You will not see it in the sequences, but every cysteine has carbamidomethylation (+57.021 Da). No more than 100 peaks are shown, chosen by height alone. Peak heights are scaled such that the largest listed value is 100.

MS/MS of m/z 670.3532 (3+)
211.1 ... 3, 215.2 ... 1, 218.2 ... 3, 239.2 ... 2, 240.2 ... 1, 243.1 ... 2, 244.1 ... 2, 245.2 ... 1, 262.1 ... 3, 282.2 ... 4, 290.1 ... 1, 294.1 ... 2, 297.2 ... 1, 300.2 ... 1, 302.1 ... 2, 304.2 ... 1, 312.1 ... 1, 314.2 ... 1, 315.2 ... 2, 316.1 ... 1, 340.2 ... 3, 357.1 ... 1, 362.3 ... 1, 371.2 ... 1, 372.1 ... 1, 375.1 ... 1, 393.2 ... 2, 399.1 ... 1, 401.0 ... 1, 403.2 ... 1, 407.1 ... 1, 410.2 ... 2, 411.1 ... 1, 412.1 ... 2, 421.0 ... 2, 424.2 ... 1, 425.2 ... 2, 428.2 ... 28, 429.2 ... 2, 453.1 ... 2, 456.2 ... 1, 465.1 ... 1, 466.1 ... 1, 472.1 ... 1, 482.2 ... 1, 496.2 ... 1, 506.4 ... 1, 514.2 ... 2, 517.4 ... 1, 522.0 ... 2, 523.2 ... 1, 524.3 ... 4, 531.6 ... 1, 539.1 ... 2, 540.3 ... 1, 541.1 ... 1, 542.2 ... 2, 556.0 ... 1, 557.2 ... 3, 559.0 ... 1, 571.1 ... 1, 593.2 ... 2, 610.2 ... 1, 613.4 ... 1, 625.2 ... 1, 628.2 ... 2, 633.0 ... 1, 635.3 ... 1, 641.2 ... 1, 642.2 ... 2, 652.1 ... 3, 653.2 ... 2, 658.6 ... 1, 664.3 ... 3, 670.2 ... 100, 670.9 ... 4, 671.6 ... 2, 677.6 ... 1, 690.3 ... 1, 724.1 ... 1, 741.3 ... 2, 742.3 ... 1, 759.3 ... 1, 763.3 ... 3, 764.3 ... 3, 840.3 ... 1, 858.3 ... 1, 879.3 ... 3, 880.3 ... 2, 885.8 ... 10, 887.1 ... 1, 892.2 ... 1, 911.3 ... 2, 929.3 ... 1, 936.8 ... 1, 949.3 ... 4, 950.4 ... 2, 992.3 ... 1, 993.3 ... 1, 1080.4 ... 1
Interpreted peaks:
  294.1 y2
  407.1 y3
  593.2 y5
  763.3 y7
  949.3 y9
  1080.4 y10
  759.3 b7
  652.1 b13²⁺
  428.2 b4-H2O
  664.3 p-H2O³⁺
  429.2 b4-H2O isotope
  950.4 y9 isotope
Interpretation: QPYGIVTVAMGEGIADLFK
P(correct): 99%
Also possible: none in contention
Mods: none
Neutral mass: 2008.038 Da
Order not fixed by the main ion series: Q1-T7, V8-A9, G11-E12, A15-D16, F18-K19

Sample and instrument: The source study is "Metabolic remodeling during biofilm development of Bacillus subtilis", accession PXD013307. The sample was obtained from Bacillus subtilis subsp. subtilis NCIB 3610 = ATCC 6051 = DSM 10. Sample details: strain: NCIB 3610; material: pellicle biofilm cells; time: 32 h. Enzyme used for proteolysis: trypsin. Fragment ions were generated by HCD. Expect fragment mass errors of up to 0.5 m/z.